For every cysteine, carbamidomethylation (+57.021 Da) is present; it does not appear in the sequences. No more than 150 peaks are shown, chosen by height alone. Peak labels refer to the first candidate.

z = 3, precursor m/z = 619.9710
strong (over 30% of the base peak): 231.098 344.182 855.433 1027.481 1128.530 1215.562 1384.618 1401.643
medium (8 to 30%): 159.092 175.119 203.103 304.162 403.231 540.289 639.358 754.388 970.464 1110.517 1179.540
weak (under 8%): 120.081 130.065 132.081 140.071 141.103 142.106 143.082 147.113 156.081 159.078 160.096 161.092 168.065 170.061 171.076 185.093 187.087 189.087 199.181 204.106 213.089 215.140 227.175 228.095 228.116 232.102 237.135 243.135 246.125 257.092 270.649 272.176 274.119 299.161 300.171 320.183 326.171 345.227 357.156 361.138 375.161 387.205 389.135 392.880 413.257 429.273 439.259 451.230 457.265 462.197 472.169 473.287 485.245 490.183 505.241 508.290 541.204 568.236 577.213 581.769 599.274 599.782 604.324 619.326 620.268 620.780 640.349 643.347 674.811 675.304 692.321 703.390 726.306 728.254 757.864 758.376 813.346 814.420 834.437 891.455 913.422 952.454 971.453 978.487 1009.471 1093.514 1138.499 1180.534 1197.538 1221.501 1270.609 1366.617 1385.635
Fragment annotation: y1 +R (175.119), y2 +E (304.162), y3 +V (403.231), y4 +H (540.289), y4++ (270.649), y5 +V (639.358), y5++ (320.183), y6 +D (754.388), y7 +T (855.433), y8 +D (970.464), y9 +G (1027.481), y10 +T (1128.530), y11 +S (1215.562), y12 +W (1401.643), y13++ +L (757.864), b2 +TE (231.098), b3 +L (344.182), b4 +L (457.265), b5 +W (643.347), y8-H2O (952.454), y9-H2O (1009.471), y9-H2O++ (505.241), y10-H2O (1110.517), y11-H2O++ (599.274), y12-NH3 (1384.618), y12-H2O++ (692.321), b2-H2O (213.089), b3-H2O (326.171), b4-H2O (439.259), a2 (203.103), a4 (429.273), internal TG (159.078), internal ST-CO (161.092), internal ST-H2O (171.076), internal ST (189.087), internal LL-CO (199.181), internal EL-CO (215.140), internal LL (227.175), internal VH (237.135), internal EL (243.135), internal WS-CO (246.125), internal LW-CO (272.176), internal WS (274.119), internal LW (300.171), internal STGD (361.138), internal LWS (387.205), internal LLW (413.257), internal DVHV (451.230), W immonium (159.092), W immonium 13C (160.096), a2 13C (204.106), b2 13C (232.102), y11-H2O++ 13C (599.782)
Best candidate: TELLWSTGDTDVHVER - firm, 99%
Mods: none; Calculated mass: 1856.8905 Da; Mass error: +0.4 ppm; Cleavages seen: 14 of 15; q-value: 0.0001; Protein: Mid1-interacting protein 1A (LOC113496545, A0A7E5VTL5); Residues: 81-96

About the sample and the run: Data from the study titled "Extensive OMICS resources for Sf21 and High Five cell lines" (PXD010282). Species listed for the study: Spodoptera frugiperda and Trichoplusia ni. Experimental condition: strain: High Five; material: cells; extract: tryptic peptides, high pH reversed-phase prefractionated; method: MaxQuant Andromeda peak list, HCD FTMS. The protease used was trypsin. Processing: isotope clusters collapsed and converted to charge 1; other peaks left as measured.